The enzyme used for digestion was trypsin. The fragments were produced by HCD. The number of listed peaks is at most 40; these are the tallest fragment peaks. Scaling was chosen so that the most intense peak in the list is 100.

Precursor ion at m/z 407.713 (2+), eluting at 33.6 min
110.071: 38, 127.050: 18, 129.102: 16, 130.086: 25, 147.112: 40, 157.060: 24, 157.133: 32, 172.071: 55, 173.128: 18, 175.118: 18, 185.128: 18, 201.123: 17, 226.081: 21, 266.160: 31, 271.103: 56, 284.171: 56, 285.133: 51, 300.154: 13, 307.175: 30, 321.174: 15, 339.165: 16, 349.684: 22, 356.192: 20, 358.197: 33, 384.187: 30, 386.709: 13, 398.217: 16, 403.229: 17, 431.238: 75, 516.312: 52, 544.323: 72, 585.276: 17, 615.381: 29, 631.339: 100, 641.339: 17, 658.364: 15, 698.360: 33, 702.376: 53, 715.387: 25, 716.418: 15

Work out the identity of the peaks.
{"y1 +K": 147.112, "y2 +H": 284.171, "y3 +F": 431.238, "y4 +I": 544.323, "y5 +N": 658.364, "y6 +G": 715.387, "y6^2": 358.197, "b2 +[Acetyl]-GG": 157.060, "b3 +N": 271.103, "b4 +I": 384.187, "y1-18": 129.102, "y1-17": 130.086, "y2-18": 266.160, "y5-17": 641.339, "y5-17^2": 321.174, "y6-17": 698.360, "y6-17^2": 349.684, "a4": 356.192, "int. GN": 172.071, "int. FH": 285.133, "int. IFH": 398.217, "imm. H": 110.071}

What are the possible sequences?
[Acetyl]-GGNIFHK [confident, 99%]

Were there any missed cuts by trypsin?
Missed sites: 0.

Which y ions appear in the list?
y1, y2, y3, y4, y5 and y6.

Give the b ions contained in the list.
b2, b3 and b4.

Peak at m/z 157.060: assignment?
The peak at m/z 157.060 is assigned to b2, which represents the first 2 residues (GG), charge 1+.